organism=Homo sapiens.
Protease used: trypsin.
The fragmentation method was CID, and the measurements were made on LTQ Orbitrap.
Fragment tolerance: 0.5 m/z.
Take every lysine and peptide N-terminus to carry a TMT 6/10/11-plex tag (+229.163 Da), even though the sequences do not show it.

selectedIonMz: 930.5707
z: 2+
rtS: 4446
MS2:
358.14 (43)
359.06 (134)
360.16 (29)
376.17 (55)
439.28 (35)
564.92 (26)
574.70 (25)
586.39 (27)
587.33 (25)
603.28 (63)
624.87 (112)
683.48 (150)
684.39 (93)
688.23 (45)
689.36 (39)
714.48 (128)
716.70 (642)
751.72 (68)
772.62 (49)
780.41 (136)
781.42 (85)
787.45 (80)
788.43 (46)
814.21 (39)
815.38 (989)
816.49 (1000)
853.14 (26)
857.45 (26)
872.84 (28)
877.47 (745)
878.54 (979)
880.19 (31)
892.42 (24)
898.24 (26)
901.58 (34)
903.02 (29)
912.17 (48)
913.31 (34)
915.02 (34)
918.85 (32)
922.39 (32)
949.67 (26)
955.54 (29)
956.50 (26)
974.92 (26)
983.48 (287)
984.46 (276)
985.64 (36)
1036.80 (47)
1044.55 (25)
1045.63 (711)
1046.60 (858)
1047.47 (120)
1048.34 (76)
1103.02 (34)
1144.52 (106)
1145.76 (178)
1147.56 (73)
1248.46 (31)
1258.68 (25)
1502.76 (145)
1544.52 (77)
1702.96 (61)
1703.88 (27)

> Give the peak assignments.
m/z 358.14: y1-H2O
m/z 359.06: b1
m/z 360.16: b1 isotope
m/z 376.17: y1
m/z 586.39: y3
m/z 603.28: b3
m/z 683.48: y4
m/z 688.23: a4
m/z 780.41: y5
m/z 781.42: y5 isotope
m/z 787.45: a5
m/z 815.38: b5
m/z 877.47: y6
m/z 955.54: a7
m/z 983.48: b7
m/z 1045.63: y8
m/z 1144.52: y9

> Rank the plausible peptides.
EPFLVPAPPPPLK
Match confidence: 99%
Close rivals: none found

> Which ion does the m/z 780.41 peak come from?
At m/z 780.41 the ion is y5, which denotes the last 5 residues (PPPLK), charge 1+.

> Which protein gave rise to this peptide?
7SK snRNA methylphosphate capping enzyme (MEPCE, Q7L2J0), residues 9 to 21.